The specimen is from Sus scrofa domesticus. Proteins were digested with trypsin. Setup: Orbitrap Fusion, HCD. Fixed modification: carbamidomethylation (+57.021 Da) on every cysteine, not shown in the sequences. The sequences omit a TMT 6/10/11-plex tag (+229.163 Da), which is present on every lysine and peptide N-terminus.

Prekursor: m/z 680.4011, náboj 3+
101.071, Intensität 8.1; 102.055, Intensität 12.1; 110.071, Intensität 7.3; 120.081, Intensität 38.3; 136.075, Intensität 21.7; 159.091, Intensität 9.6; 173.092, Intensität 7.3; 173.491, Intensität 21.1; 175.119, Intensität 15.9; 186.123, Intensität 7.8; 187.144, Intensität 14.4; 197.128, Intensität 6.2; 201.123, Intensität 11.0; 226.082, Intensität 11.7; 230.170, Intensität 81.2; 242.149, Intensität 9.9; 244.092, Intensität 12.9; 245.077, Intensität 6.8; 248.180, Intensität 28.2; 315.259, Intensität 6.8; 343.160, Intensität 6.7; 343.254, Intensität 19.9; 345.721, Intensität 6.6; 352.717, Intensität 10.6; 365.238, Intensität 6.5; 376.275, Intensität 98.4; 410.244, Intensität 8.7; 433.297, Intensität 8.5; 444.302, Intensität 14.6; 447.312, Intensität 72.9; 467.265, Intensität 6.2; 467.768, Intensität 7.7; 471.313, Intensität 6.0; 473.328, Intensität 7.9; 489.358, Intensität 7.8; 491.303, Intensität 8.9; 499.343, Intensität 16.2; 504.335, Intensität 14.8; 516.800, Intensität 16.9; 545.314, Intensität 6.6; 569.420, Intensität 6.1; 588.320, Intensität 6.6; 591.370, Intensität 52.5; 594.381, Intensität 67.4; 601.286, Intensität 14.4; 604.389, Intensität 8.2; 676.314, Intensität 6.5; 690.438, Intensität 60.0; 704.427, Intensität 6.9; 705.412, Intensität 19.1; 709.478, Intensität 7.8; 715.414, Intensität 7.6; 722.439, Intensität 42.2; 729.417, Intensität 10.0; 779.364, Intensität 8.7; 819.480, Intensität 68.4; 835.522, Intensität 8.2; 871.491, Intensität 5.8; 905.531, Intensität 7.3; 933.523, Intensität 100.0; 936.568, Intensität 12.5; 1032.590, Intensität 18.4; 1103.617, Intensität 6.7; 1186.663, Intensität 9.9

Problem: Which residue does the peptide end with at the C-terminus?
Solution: The residue is lysine (K).

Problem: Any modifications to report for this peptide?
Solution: No, none to report.

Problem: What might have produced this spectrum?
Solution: ITFVENVATLQFAK, 0.99

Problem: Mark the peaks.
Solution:
376.275  y1
447.312  y2
594.381  y3
722.439  y4
835.522  y5
936.568  y6
343.254  b1
444.302  b2
591.370  b3
690.438  b4
819.480  b5
933.523  b6
1032.590  b7
704.427  y4-H2O
705.412  y4-NH3
1186.663  b9-H2O
315.259  a1
905.531  a6
173.092  int AT
226.082  int EN-H2O
242.149  int LQ
244.092  int EN
343.160  int VEN
101.071  immonium Q
102.055  immonium E
120.081  immonium F
230.170  whole tag